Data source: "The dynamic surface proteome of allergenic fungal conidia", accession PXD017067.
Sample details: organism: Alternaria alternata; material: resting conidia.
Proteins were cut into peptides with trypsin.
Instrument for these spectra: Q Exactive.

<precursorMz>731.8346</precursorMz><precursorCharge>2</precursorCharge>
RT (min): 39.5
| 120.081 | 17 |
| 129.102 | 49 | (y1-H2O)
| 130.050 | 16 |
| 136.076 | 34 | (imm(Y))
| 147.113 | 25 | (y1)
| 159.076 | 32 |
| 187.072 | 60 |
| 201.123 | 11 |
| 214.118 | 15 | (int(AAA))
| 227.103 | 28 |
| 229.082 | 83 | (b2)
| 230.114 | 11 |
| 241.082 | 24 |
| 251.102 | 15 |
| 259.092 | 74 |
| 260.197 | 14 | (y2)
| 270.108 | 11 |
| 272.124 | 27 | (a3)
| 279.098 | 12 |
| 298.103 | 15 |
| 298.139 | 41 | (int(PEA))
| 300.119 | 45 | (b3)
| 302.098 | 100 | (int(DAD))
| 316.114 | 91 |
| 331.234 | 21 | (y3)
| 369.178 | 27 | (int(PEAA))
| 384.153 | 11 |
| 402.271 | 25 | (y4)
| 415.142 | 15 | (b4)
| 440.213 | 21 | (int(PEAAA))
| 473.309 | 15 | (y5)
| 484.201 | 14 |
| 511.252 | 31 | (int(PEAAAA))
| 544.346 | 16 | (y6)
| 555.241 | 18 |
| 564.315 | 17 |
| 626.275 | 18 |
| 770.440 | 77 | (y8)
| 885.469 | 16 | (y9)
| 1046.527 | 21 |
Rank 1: (ac)-ADADYDPEAAAALK (prob. 90%)
Modified residues: acetylation on the N-terminus; Molecular formula: C63H95N15O25; Explained intensity: 58%; Cleavages seen: 11 of 13; Protein match: Ribosomal protein S19 (AA0117_g3231, A0A177DAB4)